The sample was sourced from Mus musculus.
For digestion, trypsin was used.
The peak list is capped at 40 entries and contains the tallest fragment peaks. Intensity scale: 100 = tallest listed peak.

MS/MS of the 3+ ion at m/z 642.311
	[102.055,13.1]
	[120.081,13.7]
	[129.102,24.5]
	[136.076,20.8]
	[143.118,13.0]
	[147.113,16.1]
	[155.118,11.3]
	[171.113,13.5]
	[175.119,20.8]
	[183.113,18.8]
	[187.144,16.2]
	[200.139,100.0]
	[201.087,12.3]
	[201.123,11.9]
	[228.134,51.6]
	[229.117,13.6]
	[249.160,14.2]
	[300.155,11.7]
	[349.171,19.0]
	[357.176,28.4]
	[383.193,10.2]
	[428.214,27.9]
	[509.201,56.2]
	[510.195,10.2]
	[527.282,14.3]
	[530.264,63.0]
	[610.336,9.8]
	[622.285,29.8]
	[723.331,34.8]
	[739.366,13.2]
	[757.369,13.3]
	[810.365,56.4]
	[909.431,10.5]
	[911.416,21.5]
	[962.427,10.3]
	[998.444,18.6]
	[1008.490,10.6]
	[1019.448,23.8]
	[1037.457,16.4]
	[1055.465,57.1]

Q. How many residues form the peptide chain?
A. Length: 18 residues.

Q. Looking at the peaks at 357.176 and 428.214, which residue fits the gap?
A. With a residue mass of 71.037, alanine (A) matches the gap of 71.038.

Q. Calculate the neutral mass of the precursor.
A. Taking the proton mass 1.00728 off the m/z and then multiplying by 3 gives 1923.911 Da.

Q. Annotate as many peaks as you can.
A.
- immonium E, 102.055
- y(1)-H2O, 129.102
- internal AV-CO, 143.118
- y(1), 147.113
- internal AV, 171.113
- a(2), 200.139
- internal EA, 201.087
- internal VE-CO, 201.123
- b(2), 228.134
- internal VE, 229.117
- internal EAV, 300.155
- y(3), 349.171
- b(3), 357.176
- b(4), 428.214
- y(4), 509.201
- b(5), 527.282
- y(5), 622.285
- y(6), 723.331
- b(7)-H2O, 739.366
- b(7), 757.369
- y(7), 810.365
- y(8), 911.416
- y(9), 998.444
- y(10)-H2O, 1037.457
- y(10), 1055.465

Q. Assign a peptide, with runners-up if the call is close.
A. NLEAVETLGSTSTIC[+57.0215]SDK 99%

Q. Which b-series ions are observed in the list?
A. b2, b3, b4, b5 and b7.